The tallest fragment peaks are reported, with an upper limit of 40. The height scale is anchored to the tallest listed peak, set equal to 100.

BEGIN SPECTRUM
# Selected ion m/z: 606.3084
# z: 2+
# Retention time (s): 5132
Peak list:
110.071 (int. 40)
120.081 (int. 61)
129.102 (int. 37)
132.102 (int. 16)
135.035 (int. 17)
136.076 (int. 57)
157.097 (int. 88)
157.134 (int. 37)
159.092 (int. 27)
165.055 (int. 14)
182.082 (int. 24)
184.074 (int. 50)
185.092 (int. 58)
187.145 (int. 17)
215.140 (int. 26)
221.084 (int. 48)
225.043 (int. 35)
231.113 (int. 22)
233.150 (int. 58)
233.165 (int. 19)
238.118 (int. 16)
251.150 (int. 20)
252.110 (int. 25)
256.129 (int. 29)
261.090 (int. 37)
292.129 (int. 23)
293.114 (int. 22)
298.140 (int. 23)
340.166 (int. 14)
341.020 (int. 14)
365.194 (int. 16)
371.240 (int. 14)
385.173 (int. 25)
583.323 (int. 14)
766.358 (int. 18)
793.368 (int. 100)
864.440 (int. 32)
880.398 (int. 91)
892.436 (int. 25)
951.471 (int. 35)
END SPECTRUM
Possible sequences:
1) SPAEMLHNVTL, 0.99
Molecular formula: C52H86N14O17S | Precursor mass error: +0.5 ppm | Backbone bonds with an ion: 8 of 10 | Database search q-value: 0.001 | Protein: Gamma-parvin (PARVG, Q9HBI0) | Position in protein: 267-277 | Protein's organism: Homo sapiens | Observed mass: 1210.602 Da | Residues the ladder does not order: S1-P2, M5-L6
Interpreted peaks: immonium H (110.071), y1 (132.102), a2 (157.097), b2 (185.092), y2-18 (215.140), y2 (233.150), b3-18 (238.118), b3 (256.129), int PAE (298.140), int LHN (365.194), b4 (385.173), y5 (583.323), b7 (766.358), b8 (880.398)

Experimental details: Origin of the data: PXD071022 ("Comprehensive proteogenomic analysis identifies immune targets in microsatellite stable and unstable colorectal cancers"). The analysed material came from Homo sapiens. No protease was used to prepare these peptides. Data acquired on Orbitrap Ascend.